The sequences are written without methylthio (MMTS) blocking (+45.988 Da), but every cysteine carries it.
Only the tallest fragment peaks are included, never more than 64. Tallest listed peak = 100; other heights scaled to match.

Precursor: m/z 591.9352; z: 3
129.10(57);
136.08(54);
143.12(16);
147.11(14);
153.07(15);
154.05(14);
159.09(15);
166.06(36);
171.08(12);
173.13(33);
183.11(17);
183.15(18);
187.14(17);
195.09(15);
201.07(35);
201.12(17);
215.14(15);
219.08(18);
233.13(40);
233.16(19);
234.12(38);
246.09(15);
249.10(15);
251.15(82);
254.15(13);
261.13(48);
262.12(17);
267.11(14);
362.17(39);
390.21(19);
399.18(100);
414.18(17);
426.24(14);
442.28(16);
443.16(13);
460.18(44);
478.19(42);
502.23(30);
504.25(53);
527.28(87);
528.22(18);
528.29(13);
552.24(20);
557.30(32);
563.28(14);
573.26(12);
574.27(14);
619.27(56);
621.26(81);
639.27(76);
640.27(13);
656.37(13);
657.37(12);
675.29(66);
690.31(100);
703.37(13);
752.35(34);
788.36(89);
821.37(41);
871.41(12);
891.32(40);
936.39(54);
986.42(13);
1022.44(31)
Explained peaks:
y2 262.12
y3 399.18
y4 528.22
y5 675.29
y6 788.36
y8 1022.44
b2 251.15
b5 552.24
b6 639.27
b7 752.35
b9 986.42
y7-CH4SO 871.41
b6-H2O 621.26
b8-H2O 821.37
int. FEH 414.18
W immonium 159.09
Shortlist:
1. IHN(deam)GESISM(ox)LFEHGW	highly likely
Modifications: deamidation on N3 and oxidation on M9
Monoisotopic mass: 1772.7828 Da
Precursor mass error: +0.5 ppm
Intensity explained: 35%
Backbone bonds with an ion: 9 of 14
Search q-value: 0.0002
Neutral mass: 1772.784 Da

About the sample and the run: Sample organism: Saccharomyces cerevisiae. Recorded for this sample: material: whole cell lysate, affinity pulldown eluate; medium: YPD; time: mid-exponential phase. Proteolytic enzyme: trypsin. The mass spectrometer was Q Exactive.